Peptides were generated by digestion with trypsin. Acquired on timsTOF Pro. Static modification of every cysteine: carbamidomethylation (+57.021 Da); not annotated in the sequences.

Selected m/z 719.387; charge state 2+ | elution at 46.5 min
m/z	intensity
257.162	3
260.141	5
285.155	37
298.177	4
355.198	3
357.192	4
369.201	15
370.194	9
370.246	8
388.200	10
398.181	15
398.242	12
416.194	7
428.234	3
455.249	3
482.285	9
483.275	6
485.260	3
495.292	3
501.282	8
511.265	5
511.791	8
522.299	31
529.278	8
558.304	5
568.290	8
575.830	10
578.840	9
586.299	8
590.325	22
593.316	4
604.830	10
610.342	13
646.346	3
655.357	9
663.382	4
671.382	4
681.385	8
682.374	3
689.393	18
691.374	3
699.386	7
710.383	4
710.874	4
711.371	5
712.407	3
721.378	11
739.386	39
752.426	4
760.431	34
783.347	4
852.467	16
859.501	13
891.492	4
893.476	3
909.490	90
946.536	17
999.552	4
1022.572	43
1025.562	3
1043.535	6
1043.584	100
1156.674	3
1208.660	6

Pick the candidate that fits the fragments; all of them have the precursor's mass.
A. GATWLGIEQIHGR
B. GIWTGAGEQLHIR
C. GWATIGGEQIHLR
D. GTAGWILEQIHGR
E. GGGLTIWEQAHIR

Option: A; peptide: GATWLGIEQIHGR.

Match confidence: 99%
Fragment ions: 357.192 [int(WLG)] | 369.201 [y3] | 370.194 [y6++] | 388.200 [a4] | 398.181 [b4-H2O] | 416.194 [b4] | 455.249 [y8++] | 482.285 [y4] | 501.282 [a5] | 511.265 [b5-H2O] | 511.791 [y9++] | 529.278 [b5] | 558.304 [a6] | 568.290 [b6-H2O] | 586.299 [b6] | 593.316 [y5-NH3] | 604.830 [y10++] | 610.342 [y5] | 646.346 [y11-H2O++] | 655.357 [y11++] | 699.386 [b7] | 710.383 [p-H2O++] | 710.874 [p-NH3++] | 711.371 [p-NH3++ iso1] | 721.378 [y6-H2O] | 739.386 [y6] | 852.467 [y7] | 891.492 [y8-H2O] | 909.490 [y8] | 1022.572 [y9] | 1208.660 [y10]